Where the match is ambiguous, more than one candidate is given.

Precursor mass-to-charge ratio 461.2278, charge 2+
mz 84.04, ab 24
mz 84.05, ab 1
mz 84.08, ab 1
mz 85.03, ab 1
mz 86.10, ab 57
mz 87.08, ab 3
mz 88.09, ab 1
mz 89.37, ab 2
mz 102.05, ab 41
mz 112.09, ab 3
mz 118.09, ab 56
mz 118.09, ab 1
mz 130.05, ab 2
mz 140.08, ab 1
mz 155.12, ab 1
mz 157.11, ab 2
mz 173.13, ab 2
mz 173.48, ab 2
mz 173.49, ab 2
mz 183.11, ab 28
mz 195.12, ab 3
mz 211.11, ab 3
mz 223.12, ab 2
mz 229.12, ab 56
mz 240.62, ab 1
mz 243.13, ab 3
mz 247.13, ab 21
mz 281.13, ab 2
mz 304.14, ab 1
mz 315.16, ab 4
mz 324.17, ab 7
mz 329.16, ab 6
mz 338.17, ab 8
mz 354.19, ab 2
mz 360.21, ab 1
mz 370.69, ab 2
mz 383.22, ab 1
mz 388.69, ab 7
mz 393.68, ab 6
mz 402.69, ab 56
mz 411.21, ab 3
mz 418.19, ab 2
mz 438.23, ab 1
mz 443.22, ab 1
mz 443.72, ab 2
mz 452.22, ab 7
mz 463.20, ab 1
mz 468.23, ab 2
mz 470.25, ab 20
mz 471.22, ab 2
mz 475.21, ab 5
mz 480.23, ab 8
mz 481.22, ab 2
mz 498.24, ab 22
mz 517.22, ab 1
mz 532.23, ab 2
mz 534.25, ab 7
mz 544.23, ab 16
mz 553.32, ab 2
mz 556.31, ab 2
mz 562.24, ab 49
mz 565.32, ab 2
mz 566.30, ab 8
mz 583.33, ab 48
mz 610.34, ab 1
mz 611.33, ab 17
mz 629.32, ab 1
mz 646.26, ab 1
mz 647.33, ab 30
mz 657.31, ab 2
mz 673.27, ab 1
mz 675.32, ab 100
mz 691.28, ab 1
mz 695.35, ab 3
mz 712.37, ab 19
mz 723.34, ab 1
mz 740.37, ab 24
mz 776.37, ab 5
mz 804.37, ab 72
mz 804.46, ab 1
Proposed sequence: RM[Oxidation]GGGSIEV [99%]
PTMs: oxidation on M2
Calculated monoisotopic mass: 920.4386 Da
Share of listed intensity explained: 76%
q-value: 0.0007
Species: Homo sapiens
Stretches of unproven order: R1-M2
Fragment annotation: [(84.04, "Imm-E-H2O"), (86.10, "Imm-L/I"), (102.05, "Imm-E"), (112.09, "Imm-R-NH3"), (118.09, "y1"), (229.12, "y2-H2O"), (243.13, "int IE"), (247.13, "y2"), (304.14, "b2"), (329.16, "b7-H2O^2"), (338.17, "b7^2"), (354.19, "b4-CH4SO"), (360.21, "y3"), (393.68, "b8-H2O^2"), (402.69, "b8^2"), (411.21, "b5-CH4SO"), (418.19, "b4"), (452.22, "parent-H2O^2"), (475.21, "b5"), (498.24, "b6-CH4SO"), (534.25, "a6"), (544.23, "b6-H2O"), (562.24, "b6"), (611.33, "b7-CH4SO"), (647.33, "a7"), (657.31, "b7-H2O"), (675.32, "b7"), (740.37, "b8-CH4SO"), (776.37, "a8"), (804.37, "b8")]

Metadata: The sample under study is from Homo sapiens. Recorded for this sample: run type: fraction series; strain: SK-N-MC expressing HLA-A*02:01; material: cells; health: Ewing sarcoma; treatment: interferon gamma; dose: 100 IU/mL; time: 24 h; extract: HLA class I peptides (bb7.2 immunoprecipitation); fraction: 5. Undigested sample; no protease applied. Instrument: Orbitrap Fusion, HCD.